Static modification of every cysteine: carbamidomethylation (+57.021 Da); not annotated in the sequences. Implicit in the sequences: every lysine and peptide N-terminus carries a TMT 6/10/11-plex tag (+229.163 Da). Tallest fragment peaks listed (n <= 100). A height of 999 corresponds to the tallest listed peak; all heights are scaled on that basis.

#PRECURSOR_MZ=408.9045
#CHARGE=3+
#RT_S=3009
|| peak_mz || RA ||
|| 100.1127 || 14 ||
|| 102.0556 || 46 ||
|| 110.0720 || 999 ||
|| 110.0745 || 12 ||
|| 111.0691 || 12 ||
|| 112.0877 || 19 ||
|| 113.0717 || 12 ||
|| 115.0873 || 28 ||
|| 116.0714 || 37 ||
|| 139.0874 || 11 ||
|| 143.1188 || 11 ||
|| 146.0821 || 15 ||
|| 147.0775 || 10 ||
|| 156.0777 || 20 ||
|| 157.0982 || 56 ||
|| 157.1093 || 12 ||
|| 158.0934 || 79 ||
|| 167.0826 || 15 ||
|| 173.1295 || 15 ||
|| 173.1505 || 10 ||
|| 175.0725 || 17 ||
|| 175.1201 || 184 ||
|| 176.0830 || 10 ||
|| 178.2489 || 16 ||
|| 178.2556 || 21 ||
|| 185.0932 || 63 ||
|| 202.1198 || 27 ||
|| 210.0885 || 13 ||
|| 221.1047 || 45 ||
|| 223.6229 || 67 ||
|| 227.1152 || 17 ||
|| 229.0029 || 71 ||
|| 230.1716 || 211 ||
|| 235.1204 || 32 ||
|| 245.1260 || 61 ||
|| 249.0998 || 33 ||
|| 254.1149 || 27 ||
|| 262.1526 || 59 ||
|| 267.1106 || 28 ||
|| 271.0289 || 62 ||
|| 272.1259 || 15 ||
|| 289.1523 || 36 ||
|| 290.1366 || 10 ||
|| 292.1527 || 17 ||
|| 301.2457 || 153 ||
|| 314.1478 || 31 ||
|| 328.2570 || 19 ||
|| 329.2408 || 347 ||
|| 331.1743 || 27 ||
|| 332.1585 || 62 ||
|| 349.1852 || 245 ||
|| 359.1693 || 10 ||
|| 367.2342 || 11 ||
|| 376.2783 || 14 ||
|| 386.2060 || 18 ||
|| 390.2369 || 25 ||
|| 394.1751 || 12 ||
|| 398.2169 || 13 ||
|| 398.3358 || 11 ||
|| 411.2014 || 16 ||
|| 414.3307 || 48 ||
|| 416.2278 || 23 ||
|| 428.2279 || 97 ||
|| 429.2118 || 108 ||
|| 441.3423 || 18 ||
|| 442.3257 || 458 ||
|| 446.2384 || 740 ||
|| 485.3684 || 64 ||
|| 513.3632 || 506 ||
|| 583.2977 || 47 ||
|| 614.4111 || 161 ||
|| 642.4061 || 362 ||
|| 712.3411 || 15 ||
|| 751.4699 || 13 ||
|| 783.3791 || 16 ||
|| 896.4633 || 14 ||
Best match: VLAEHPSSR [high, 99%]
Mass error: +7.5 ppm | Share of listed intensity explained: 88% | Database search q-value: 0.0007 | From protein: HTH-type transcriptional regulatory protein TyrR (Dhaf_1326, B8G264) | Location: 502-510 | Species: Desulfitobacterium hafniense | Precursor neutral mass: 1223.692 Da | Stretches of unproven order: none
What each peak is:
175.1201 y1
262.1526 y2
349.1852 y3
446.2384 y4
223.6229 y4^2+
583.2977 y5
292.1527 y5^2+
712.3411 y6
783.3791 y7
896.4633 y8
329.2408 b1
442.3257 b2
513.3632 b3
642.4061 b4
390.2369 b5^2+
157.1093 y1-H2O
158.0934 y1-NH3
245.1260 y2-NH3
331.1743 y3-H2O
332.1585 y3-NH3
428.2279 y4-H2O
429.2118 y4-NH3
301.2457 a1
414.3307 a2
485.3684 a3
614.4111 a4
147.0775 int SS-CO
157.0982 int PS-CO
167.0826 int PS-H2O
175.0725 int SS
185.0932 int PS
235.1204 int HP
249.0998 int EH-H2O
254.1149 int PSS-H2O
267.1106 int EH
272.1259 int PSS
102.0556 imm E
110.0720 imm H
112.0877 imm R-NH3
230.1716 cleaved tag

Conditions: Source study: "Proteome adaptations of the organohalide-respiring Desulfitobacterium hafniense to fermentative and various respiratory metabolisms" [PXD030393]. Sample source (organism): Desulfitobacterium hafniense DCB-2. Recorded for this sample: strain: DCB-2; material: cells; extract: OFF-Gel peptide fraction; fraction: 10. The protein sample was treated with trypsin for digestion. Mass spectrometer: Orbitrap Fusion Lumos. Fragmentation method: HCD.